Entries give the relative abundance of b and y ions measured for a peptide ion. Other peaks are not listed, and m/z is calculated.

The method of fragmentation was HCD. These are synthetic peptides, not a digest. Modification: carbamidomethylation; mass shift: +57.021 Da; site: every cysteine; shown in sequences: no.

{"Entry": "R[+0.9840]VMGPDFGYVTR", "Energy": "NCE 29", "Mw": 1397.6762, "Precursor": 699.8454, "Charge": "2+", "mz": [175.119, 257.161, 276.167, 375.235, 388.201, 477.738, 506.248, 538.298, 571.769, 595.320, 621.303, 742.388, 857.415, 954.468, 1011.489, 1142.530, 1241.598], "ab": [0.04, 0.20, 0.07, 0.07, 0.07, 0.43, 0.27, 0.06, 0.46, 0.26, 0.05, 0.28, 0.09, 0.57, 1.00, 0.97, 0.07], "assignment": ["y1", "b2", "y2", "y3", "b3", "y8^2", "y9^2", "y4", "y10^2", "y5", "y11^2", "y6", "y7", "y8", "y9", "y10", "y11"]}

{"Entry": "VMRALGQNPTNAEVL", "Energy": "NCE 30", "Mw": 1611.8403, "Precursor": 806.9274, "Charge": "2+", "mz": [132.102, 231.116, 231.170, 387.217, 435.734, 458.254, 484.261, 534.785, 571.338, 591.806, 627.325, 628.360, 691.846, 741.380, 743.393, 756.419, 870.461, 1068.562, 1182.605, 1226.638, 1253.642, 1382.685], "ab": [0.07, 0.01, 0.28, 0.10, 0.10, 0.07, 0.05, 0.08, 0.28, 0.14, 1.00, 0.07, 0.19, 0.04, 0.11, 0.30, 0.98, 0.21, 0.17, 0.03, 0.14, 0.34], "assignment": ["y1", "b2", "y2", "b3", "b8^2", "b4", "b9^2", "b10^2", "b5", "b11^2", "b12^2", "b6", "b13^2", "b14^2", "y7", "b7", "b8", "b10", "b11", "y12", "b12", "b13"]}

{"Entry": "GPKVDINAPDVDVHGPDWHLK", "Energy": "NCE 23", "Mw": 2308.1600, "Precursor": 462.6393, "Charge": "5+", "mz": [147.113, 249.140, 260.197, 283.176, 292.171, 305.682, 330.503, 362.703, 363.526, 382.245, 398.222, 426.722, 434.891, 473.233, 495.251, 497.272, 505.584, 529.263, 544.785, 583.335, 602.299, 610.356, 651.833, 709.347, 724.399, 757.884, 795.436, 852.436], "ab": [0.02, 0.01, 0.02, 0.02, 0.06, 0.01, 0.01, 0.15, 0.08, 0.02, 0.05, 0.05, 0.02, 0.04, 0.04, 0.20, 1.00, 0.07, 0.11, 0.04, 0.13, 0.17, 0.08, 0.18, 0.16, 0.09, 0.08, 0.07], "assignment": ["y1", "b5^2", "y2", "b3", "y4^2", "b6^2", "y8^3", "b7^2", "y9^3", "b4", "b8^2", "y7^2", "y11^3", "y12^3", "y8^2", "b5", "y13^3", "y14^3", "y9^2", "y4", "y10^2", "b6", "y11^2", "y12^2", "b7", "b15^2", "b8", "y7"]}

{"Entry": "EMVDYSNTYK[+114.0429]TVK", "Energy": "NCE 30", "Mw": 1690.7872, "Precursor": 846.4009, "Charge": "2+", "mz": [147.113, 246.181, 261.090, 347.229, 360.159, 475.186, 527.780, 589.367, 609.312, 638.249, 666.825, 716.359, 725.281, 752.430, 853.478, 967.521, 1054.553, 1217.616, 1332.643, 1431.711], "ab": [0.16, 0.07, 0.80, 0.23, 0.07, 0.12, 0.03, 0.27, 0.08, 0.03, 0.05, 0.08, 0.01, 0.27, 0.28, 0.42, 1.00, 0.45, 0.68, 0.19], "assignment": ["y1", "y2", "b2", "y3", "b3", "b4", "y8^2", "y4", "y9^2", "b5", "y10^2", "y11^2", "b6", "y5", "y6", "y7", "y8", "y9", "y10", "y11"]}

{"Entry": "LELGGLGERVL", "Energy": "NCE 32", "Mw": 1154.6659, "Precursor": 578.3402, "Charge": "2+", "mz": [132.102, 231.170, 243.134, 343.713, 356.218, 387.271, 400.735, 413.239, 457.277, 470.261, 516.314, 573.336, 686.420, 743.441, 800.462, 913.547, 925.510, 1024.579, 1042.589], "ab": [0.02, 0.01, 1.00, 0.01, 0.05, 0.07, 0.01, 0.02, 0.07, 0.04, 0.05, 0.54, 0.11, 0.29, 0.96, 0.81, 0.02, 0.03, 0.10], "assignment": ["y1", "y2", "b2", "y6^2", "b3", "y3", "y8^2", "b4", "y9^2", "b5", "y4", "y5", "y6", "y7", "y8", "y9", "b9", "b10", "y10"]}

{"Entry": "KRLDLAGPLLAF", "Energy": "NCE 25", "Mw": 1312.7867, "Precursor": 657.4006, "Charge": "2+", "mz": [166.086, 237.123, 350.207, 426.259, 482.801, 513.314, 539.343, 560.344, 574.861, 617.366, 626.398, 697.436, 754.457, 801.487, 964.594, 1077.678, 1148.715], "ab": [0.07, 0.13, 0.04, 0.05, 0.41, 0.04, 0.98, 0.03, 1.00, 0.04, 0.05, 0.13, 0.07, 0.01, 0.18, 0.14, 0.03], "assignment": ["y1", "y2", "y3", "b8^2", "b9^2", "b4", "b10^2", "y5", "b11^2", "y6", "b5", "b6", "b7", "y8", "b9", "b10", "b11"]}